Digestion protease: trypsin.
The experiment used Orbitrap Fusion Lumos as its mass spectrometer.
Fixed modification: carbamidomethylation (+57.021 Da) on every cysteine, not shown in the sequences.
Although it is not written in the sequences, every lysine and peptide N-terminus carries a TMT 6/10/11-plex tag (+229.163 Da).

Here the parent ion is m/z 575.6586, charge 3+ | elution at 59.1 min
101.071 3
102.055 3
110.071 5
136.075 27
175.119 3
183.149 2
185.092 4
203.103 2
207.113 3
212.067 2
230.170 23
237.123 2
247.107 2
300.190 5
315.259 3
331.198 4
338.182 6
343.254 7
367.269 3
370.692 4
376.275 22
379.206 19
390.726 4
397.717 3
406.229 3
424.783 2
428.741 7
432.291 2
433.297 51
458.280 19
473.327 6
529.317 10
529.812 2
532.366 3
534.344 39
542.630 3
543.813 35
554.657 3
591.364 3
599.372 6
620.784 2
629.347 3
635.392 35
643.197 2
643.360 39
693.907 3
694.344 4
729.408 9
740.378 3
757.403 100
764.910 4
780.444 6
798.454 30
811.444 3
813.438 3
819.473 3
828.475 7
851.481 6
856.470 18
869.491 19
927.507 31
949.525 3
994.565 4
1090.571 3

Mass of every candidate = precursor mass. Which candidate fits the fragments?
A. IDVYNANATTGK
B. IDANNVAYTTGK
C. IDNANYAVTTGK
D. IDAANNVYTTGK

Choose B, IDANNVAYTTGK. Matched b and y ions: 7 for A, 14 for B, 9 for C and 10 for D.

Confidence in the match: 99%
Assigned peaks: imm Y 136.08; int. TT-H2O 185.09; int. TT 203.10; cleaved tag 230.17; a1 315.26; b1 343.25; y1 376.28; y5-H2O++ 390.73; y2 433.30; b2 458.28; b3 529.32; y3 534.34; y4 635.39; b4 643.36; a5 729.41; b5-NH3 740.38; b5 757.40; y5-H2O 780.44; y5 798.45; a6 828.48; y6-H2O 851.48; b6 856.47; y6 869.49; b7 927.51; b8 1090.57